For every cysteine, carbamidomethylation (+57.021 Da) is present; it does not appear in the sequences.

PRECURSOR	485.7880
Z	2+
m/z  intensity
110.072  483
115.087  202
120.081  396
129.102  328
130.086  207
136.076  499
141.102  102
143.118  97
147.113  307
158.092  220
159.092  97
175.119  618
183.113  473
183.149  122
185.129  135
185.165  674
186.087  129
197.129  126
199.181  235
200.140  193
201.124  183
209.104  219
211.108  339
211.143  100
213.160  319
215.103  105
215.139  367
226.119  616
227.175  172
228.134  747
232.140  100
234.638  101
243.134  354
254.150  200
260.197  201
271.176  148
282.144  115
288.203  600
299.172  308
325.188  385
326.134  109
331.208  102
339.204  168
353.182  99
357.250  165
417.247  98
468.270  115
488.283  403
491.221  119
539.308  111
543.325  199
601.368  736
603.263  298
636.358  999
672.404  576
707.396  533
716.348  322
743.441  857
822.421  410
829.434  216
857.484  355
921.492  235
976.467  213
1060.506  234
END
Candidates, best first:
  LNAALAELR (99%)
Modifications: none; Molecular formula: C42H75N13O13; Calculated mass: 969.5607 Da; Matched intensity: 34%; Bond coverage: 8 of 8; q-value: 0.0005; Precursor neutral mass: 969.561 Da; Peptide ends: one end was not made by the enzyme
Fragment assignments: 743.441 [y7] | 228.134 [b2] | 601.368 [y5] | 175.119 [y1] | 288.203 [y2] | 672.404 [y6] | 488.283 [y4] | 857.484 [y8] | 211.108 [b2-17] | 299.172 [b3] | 158.092 [y1-17] | 200.140 [a2] | 271.176 [a3] | 282.144 [b3-17] | 353.182 [b4-17] | 417.247 [y3]

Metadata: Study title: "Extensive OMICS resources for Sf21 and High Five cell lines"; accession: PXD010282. Organisms in this study: Spodoptera frugiperda and Trichoplusia ni. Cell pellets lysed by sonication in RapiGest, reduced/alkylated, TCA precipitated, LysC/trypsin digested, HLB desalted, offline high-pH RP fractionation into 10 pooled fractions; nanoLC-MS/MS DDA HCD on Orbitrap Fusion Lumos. Sample conditions: strain: Sf21; material: cells; extract: tryptic peptides, high pH reversed-phase prefractionated; method: MaxQuant Andromeda peak list, HCD FTMS. Digestion: trypsin. Note that fragments of known charge are reported as if singly charged.